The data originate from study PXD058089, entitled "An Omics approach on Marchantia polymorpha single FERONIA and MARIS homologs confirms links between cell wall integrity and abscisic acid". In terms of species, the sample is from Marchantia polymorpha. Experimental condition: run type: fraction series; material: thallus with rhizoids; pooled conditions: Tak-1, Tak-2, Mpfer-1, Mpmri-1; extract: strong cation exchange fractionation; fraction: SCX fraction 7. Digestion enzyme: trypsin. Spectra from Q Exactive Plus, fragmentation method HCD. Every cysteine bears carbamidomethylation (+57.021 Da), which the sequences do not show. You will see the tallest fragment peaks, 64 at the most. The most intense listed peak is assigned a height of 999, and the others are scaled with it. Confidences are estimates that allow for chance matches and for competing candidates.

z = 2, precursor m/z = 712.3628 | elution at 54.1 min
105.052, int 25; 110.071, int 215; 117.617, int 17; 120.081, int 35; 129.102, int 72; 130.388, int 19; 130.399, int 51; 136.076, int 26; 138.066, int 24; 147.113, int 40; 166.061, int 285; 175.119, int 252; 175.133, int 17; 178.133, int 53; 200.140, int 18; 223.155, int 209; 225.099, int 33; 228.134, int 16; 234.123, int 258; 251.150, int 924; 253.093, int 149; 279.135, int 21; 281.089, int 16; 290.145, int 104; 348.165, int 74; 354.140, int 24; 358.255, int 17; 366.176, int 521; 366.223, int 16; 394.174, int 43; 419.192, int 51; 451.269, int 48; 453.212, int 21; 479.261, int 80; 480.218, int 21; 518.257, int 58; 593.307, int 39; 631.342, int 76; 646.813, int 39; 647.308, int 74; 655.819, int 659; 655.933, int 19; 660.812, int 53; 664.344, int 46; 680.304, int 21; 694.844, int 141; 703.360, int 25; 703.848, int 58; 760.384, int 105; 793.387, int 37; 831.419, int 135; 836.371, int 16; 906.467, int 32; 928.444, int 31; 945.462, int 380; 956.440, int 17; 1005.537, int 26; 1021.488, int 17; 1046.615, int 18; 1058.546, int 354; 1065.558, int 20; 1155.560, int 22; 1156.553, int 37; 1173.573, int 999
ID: LHDINAELVEDR (0.99)
PTMs: none
Calculated mass: 1422.7103 Da
Matched intensity: 81%
Cleavages seen: 11 of 11
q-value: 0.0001
Precursor neutral mass: 1422.711 Da
Fragment annotation:
Imm-H	110.071
y1+	175.119
internal-IN-CO	200.140
a2+	223.155
internal-HD-CO	225.099
internal-IN	228.134
b2+	251.150
internal-HD	253.093
y2+	290.145
b3-H2O+	348.165
b3+	366.176
y3+	419.192
a4+	451.269
b4+	479.261
internal-HDIN	480.218
y4+	518.257
b5+	593.307
y5+	631.342
y11-H2O++	646.813
b6-NH3+	647.308
y11++	655.819
b6+	664.344
prec-H2O++	703.360
prec-NH3++	703.848
y6+	760.384
b7+	793.387
y7+	831.419
b8+	906.467
y8-NH3+	928.444
y8+	945.462
b9+	1005.537
y9+	1058.546
y10-H2O+	1155.560
y10-NH3+	1156.553
y10+	1173.573